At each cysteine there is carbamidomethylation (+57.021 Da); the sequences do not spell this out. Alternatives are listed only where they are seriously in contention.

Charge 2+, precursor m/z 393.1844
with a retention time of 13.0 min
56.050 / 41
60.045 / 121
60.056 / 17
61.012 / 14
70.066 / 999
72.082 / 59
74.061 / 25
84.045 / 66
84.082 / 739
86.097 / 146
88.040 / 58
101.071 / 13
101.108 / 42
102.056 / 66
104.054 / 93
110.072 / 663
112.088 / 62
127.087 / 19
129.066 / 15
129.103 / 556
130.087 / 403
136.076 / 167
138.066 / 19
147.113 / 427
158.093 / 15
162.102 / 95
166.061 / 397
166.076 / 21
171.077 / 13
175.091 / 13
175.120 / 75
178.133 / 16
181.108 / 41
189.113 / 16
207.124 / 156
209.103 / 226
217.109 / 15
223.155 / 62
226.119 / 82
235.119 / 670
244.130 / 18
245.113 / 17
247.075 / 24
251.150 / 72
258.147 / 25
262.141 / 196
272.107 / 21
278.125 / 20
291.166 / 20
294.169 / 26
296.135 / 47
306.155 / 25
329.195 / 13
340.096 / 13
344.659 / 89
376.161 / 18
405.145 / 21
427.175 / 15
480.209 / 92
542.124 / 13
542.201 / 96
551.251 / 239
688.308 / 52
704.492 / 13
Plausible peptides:
1. PHASMDK 95%
Modified residues: none
Calculated monoisotopic mass: 784.3538 Da
Matched intensity: 76%
Cleavages seen: 5 of 6
From protein: Death-associated protein 1 (DAP, P51397)
Neutral mass: 784.354 Da
Fragment matches:
147.113: y1
262.141: y2
480.209: y4
551.251: y5
688.308: y6
344.659: y6²⁺
235.119: b2
306.155: b3
129.103: y1-H2O
130.087: y1-NH3
244.130: y2-H2O
245.113: y2-NH3
217.109: b2-H2O
207.124: a2
181.108: internal-HA-CO
209.103: internal-HA
247.075: internal-MD
278.125: internal-HAS-H2O
296.135: internal-HAS
405.145: internal-ASMD
427.175: internal-HASM
60.045: Imm-S
70.066: Imm-P
84.082: Imm-K-NH3
88.040: Imm-D
101.108: Imm-K
104.054: Imm-M
110.072: Imm-H

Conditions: The origin of the sample is Homo sapiens. Sample conditions: material: cell line; strain: OVCAR5. Enzyme used for proteolysis: trypsin. Fragmentation was done with HCD.